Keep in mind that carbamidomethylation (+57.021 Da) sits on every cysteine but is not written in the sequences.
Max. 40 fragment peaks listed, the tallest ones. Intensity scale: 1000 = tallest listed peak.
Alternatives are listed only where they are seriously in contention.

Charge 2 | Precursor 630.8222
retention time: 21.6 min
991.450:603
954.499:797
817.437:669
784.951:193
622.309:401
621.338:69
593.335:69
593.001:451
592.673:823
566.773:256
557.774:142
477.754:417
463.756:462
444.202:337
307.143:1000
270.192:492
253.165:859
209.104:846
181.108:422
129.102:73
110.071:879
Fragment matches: 307.143 = y2; 444.202 = y3; 991.450 = y8; 270.192 = b2; 817.437 = b7; 954.499 = b8; 477.754 = b8 2+; 557.774 = b9 2+; 129.102 = y1-H2O; 253.165 = b2-NH3; 622.309 = precursor-NH3 2+; 181.108 = internal AH-CO; 209.104 = internal AH; 110.071 = imm H
Possible identities:
- LRPHNQAHCK, probability 0.90
Calculated mass: 1259.6306 Da | Precursor mass error: -0.6 ppm | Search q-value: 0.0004 | Source protein: DNA-binding transcriptional dual regulator (fnrA, Q88F34) | Protein positions: 7-16 | Taxon: Pseudomonas putida | Measured neutral mass: 1259.630 Da | Residues the ladder does not order: L1-R2, P3-A7

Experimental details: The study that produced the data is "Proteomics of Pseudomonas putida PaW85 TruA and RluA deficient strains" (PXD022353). The origin of the sample is Pseudomonas putida KT2440. Recorded for this sample: strain: PaW85 (KT2440 isogenic); material: whole cells; genotype: wild type; medium: M9 glucose + casamino acids; time: mid-log phase. Digestion: trypsin. MS instrument: LTQ Orbitrap XL.